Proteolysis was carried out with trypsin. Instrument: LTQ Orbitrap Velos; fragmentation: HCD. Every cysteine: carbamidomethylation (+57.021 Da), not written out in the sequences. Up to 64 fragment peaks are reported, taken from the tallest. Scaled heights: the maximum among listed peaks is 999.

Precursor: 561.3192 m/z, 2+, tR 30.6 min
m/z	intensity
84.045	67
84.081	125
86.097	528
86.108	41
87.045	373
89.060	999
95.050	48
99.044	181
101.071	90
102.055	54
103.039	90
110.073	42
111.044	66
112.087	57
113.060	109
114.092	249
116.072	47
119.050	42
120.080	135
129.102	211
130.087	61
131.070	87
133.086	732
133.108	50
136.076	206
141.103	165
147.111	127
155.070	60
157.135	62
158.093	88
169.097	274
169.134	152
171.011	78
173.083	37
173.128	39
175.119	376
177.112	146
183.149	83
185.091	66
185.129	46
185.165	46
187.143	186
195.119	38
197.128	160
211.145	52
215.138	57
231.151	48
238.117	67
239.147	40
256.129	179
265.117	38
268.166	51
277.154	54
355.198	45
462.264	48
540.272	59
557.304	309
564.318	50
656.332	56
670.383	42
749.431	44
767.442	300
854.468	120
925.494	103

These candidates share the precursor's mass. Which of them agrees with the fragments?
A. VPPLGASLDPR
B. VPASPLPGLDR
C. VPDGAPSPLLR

B
b and y ions matched to peaks: 3 for A, 8 for B and 3 for C.

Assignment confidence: 0.99
Peaks accounted for: y1 = 175.12, y5 = 557.30, y6 = 670.38, y7 = 767.44, y8 = 854.47, b2 = 197.13, b3 = 268.17, b4 = 355.20, y1-NH3 = 158.09, y5-NH3 = 540.27, y7-H2O = 749.43, a2 = 169.13, int PAS-H2O = 238.12, int PAS = 256.13, imm L/I = 86.10, imm R-NH3 = 112.09